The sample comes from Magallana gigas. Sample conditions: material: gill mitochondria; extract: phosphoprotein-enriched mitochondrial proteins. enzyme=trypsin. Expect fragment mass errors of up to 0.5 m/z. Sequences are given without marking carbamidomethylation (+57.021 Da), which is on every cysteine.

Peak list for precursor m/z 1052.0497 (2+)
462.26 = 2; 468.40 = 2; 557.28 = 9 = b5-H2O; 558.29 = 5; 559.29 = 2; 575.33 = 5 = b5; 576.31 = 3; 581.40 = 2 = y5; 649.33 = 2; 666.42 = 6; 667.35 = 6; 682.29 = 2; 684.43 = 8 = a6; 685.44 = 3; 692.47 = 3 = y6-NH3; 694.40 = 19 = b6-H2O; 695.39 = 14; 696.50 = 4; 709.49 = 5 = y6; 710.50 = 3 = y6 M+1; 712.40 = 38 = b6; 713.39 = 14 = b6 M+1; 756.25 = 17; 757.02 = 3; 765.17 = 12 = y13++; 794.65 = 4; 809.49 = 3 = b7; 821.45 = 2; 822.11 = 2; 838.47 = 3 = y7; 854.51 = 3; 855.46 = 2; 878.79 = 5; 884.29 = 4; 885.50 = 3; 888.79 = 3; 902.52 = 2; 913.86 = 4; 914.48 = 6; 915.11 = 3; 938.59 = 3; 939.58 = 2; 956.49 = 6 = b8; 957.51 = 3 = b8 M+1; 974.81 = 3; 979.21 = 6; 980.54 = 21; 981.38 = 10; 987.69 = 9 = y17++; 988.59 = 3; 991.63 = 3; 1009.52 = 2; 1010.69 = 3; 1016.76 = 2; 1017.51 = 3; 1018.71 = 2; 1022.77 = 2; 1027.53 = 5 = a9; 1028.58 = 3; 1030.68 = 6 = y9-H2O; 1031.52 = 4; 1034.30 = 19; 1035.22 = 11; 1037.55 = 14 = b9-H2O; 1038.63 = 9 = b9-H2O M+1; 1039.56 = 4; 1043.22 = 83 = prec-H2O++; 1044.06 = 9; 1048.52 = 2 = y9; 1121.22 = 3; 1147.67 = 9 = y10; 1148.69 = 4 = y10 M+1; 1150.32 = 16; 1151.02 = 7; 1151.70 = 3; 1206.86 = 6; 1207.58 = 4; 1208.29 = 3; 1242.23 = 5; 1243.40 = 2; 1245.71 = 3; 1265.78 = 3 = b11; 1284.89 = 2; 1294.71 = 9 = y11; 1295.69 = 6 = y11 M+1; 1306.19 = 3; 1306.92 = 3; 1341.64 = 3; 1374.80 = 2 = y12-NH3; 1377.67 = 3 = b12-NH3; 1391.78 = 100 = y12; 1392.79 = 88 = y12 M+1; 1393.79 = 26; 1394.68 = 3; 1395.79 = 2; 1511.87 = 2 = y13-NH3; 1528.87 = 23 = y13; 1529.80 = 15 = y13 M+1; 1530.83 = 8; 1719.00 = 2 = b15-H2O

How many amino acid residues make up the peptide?
18 residues.

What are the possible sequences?
EFANIHPFVPLEQTLGYK [99%]

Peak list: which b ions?
b5, b6, b7, b8 and b11.

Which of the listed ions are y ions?
y5, y6, y7, y9, y10, y11, y12, y13 and y17.

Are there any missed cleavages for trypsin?
No.

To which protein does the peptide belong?
glycine dehydrogenase (aminomethyl-transferring) (CGI_10021361, K1RG52), residues 592 to 609; it is shared, with other genes numbering 1.